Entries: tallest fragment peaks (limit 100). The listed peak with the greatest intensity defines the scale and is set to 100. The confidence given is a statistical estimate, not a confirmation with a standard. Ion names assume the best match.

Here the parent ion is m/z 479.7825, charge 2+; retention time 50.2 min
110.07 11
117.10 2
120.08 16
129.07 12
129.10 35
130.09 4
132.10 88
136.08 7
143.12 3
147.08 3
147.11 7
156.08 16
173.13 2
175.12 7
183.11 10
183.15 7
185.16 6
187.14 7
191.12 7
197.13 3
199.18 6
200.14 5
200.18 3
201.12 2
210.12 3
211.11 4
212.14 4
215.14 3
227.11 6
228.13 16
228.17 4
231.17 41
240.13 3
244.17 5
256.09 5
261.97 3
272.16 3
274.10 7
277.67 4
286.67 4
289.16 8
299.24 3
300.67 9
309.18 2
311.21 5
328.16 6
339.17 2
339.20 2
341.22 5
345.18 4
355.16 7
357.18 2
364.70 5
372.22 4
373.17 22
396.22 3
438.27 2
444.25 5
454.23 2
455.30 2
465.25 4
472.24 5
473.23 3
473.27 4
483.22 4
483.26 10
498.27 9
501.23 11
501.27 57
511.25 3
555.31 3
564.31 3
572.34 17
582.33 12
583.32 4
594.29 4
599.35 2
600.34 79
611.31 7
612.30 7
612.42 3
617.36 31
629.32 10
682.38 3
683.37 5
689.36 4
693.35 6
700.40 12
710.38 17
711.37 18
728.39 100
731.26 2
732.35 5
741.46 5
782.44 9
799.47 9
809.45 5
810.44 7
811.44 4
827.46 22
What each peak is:
y1 +I 132.10
y2 +V 231.17
b2 +KV 228.17
b4 +GS 372.22
b5 +E 501.27
b6 +V 600.34
b6^2 300.67
b7 +Q 728.39
b7^2 364.70
b8 +V 827.46
y3-H2O 341.22
b5-H2O 483.26
b6-H2O 582.33
b7-H2O 710.38
b7-NH3 711.37
b8-H2O 809.45
a2 200.18
a5 473.27
a6 572.34
a7 700.40
a8 799.47
internal-VQ-CO 200.14
internal-VQ 228.13
internal-GSE-H2O 256.09
internal-GSE 274.10
internal-EVQ-H2O 339.17
internal-EVQ 357.18
internal-VGSE 373.17
Proposed peptide: KVGSEVQVI
Chance of being right: 99%
Also possible: nothing close
Molecular formula: C42H75N11O14 | Monoisotopic mass: 957.5495 Da | Precursor error: +1.0 ppm | Intensity explained: 57% | Bond coverage: 6 of 8 | Cleavage: one end was not made by the enzyme | Order not shown by the fragments: K1-V2, G3-S4

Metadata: Enzyme used for proteolysis: trypsin. Recorded with HCD fragmentation (instrument: Orbitrap Exploris 480).